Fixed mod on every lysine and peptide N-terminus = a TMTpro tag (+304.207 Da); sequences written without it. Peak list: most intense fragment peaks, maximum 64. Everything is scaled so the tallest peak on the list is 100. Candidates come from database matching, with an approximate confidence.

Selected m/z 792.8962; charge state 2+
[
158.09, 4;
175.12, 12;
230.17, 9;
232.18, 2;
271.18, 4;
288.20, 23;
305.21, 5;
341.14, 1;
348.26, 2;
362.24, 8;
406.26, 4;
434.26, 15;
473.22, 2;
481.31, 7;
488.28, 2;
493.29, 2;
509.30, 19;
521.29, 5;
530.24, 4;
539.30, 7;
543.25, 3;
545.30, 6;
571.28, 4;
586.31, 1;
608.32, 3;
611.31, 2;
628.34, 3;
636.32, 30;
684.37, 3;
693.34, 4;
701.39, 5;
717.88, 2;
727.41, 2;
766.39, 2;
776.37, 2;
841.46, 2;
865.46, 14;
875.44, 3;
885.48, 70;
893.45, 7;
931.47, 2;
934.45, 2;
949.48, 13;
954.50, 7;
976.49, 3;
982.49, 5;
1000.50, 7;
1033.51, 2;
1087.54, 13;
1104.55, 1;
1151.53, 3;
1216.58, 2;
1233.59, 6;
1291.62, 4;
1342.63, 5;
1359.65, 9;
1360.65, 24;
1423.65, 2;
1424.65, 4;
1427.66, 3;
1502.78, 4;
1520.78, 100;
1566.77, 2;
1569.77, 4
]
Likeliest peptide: ESN(+0.98)GTVM(+15.99)GAELR
Probability: 0.99
Modified residues: deamidation on N3 and oxidation on M7
Molecular formula: C58[13C]7H110N16[15N]2O25S
Theoretical neutral mass: 1583.7786 Da
Share of listed intensity explained: 51%
Source protein: Myosin light chain 4 (Myl4, P09541)
Species: Mus musculus
Observed mass: 1583.778 Da
Ions assigned:
[
158.09, 4 y1-NH3;
175.12, 12 y1;
230.17, 9 n/a;
232.18, 2 n/a;
271.18, 4 y2-NH3;
288.20, 23 y2;
305.21, 5 cleaved tag;
341.14, 1 n/a;
348.26, 2 n/a;
362.24, 8 n/a;
406.26, 4 a1;
434.26, 15 b1;
473.22, 2 n/a;
481.31, 7 n/a;
488.28, 2 y4;
493.29, 2 a2;
509.30, 19 n/a;
521.29, 5 b2;
530.24, 4 n/a;
539.30, 7 n/a;
543.25, 3 n/a;
545.30, 6 y5;
571.28, 4 n/a;
586.31, 1 n/a;
608.32, 3 a3;
611.31, 2 n/a;
628.34, 3 y6-CH4SO;
636.32, 30 b3;
684.37, 3 n/a;
693.34, 4 b4;
701.39, 5 n/a;
717.88, 2 n/a;
727.41, 2 y7-CH4SO;
766.39, 2 n/a;
776.37, 2 b5-H2O;
841.46, 2 n/a;
865.46, 14 a6;
875.44, 3 b6-H2O;
885.48, 70 y9-CH4SO;
893.45, 7 b6;
931.47, 2 y9-H2O;
934.45, 2 n/a;
949.48, 13 y9;
954.50, 7 n/a;
976.49, 3 b7-CH4SO;
982.49, 5 n/a;
1000.50, 7 y10-CH4SO;
1033.51, 2 b8-CH4SO;
1087.54, 13 y11-CH4SO;
1104.55, 1 b9-CH4SO;
1151.53, 3 y11;
1216.58, 2 n/a;
1233.59, 6 b10-CH4SO;
1291.62, 4 n/a;
1342.63, 5 n/a;
1359.65, 9 n/a;
1360.65, 24 n/a;
1423.65, 2 n/a;
1424.65, 4 n/a;
1427.66, 3 n/a;
1502.78, 4 n/a;
1520.78, 100 n/a;
1566.77, 2 n/a;
1569.77, 4 n/a
]

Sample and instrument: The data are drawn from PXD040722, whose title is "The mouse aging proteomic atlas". The sample originates from Mus musculus. The protease here was trypsin. Mass spectrometer used: Orbitrap Fusion Lumos.